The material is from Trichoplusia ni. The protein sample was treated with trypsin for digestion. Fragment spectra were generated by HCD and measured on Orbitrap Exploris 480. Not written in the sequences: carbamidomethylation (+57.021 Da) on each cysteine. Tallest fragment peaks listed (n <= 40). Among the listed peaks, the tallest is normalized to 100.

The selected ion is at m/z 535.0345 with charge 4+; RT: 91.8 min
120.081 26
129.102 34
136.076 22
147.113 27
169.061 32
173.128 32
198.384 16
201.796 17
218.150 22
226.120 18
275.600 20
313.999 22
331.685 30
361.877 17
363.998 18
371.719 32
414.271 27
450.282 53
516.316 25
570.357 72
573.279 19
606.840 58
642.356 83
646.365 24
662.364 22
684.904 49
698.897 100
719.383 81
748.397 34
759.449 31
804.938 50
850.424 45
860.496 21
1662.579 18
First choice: EGAATVLGRIGYVMGPDFRK
Reliability: 90%
Theoretical neutral mass: 2136.1150 Da | Mass error: -2.9 ppm | Explained intensity: 38% | Bonds covered: 7 of 19 | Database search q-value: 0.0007 | Species: Trichoplusia ni | Residues whose order the peaks leave open: E1-V6, G8-V13, P16-D17, F18-R19
Marked peaks: 120.08 = Imm-F; 129.10 = y1-H2O; 136.08 = Imm-Y; 147.11 = y1; 169.06 = b2-H2O; 331.69 = y5++; 450.28 = y3; 662.36 = y5; 719.38 = y6; 748.40 = y13++; 804.94 = y14++; 850.42 = y7